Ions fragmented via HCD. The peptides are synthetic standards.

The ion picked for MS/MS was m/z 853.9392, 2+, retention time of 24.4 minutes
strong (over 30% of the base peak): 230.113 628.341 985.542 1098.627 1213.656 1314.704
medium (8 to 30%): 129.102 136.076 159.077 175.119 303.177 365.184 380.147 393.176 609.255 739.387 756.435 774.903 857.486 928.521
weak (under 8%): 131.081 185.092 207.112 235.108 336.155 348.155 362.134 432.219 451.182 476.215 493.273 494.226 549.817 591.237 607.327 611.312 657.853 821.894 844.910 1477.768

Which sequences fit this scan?
SAAYTDIGATKPVEQR
Chance of being right: 99%

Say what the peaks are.
175.119: y1 | 303.177: y2 | 432.219: y3 | 628.341: y5 | 756.435: y6 | 857.486: y7 | 928.521: y8 | 985.542: y9 | 493.273: y9++ | 1098.627: y10 | 549.817: y10++ | 1213.656: y11 | 607.327: y11++ | 1314.704: y12 | 657.853: y12++ | 1477.768: y13 | 739.387: y13++ | 774.903: y14++ | 159.077: b2 | 230.113: b3 | 393.176: b4 | 494.226: b5 | 609.255: b6 | 611.312: y5-NH3 | 476.215: b5-H2O | 591.237: b6-H2O | 131.081: a2 | 365.184: a4 | 207.112: internal-AY-CO | 235.108: internal-AY | 336.155: internal-AYT | 362.134: internal-YTD-H2O | 380.147: internal-YTD | 451.182: internal-AYTD | 136.076: immonium Y

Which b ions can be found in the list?
b2, b3, b4, b5 and b6.

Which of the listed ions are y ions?
y1, y2, y3, y5, y6, y7, y8, y9, y10, y11, y12, y13 and y14.

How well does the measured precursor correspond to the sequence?
Calculated m/z 853.9390 implies an error of +0.2 ppm.